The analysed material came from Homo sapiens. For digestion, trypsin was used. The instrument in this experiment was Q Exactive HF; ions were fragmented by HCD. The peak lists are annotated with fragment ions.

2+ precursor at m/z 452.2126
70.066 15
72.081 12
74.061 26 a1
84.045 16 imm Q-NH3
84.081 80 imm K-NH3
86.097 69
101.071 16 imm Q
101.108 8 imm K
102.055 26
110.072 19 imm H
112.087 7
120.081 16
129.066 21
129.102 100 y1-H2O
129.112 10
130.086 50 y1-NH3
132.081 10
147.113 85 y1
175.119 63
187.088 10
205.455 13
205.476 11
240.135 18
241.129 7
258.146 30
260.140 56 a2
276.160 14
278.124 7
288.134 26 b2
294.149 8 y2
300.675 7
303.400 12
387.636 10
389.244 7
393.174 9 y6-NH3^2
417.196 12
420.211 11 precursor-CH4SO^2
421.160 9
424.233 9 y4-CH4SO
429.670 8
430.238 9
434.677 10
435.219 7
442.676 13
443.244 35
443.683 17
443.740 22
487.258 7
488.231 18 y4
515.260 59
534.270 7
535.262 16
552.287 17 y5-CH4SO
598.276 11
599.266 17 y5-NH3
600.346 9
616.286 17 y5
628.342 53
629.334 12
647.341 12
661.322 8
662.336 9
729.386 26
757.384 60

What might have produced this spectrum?
TWQGHM(ox)K - 95%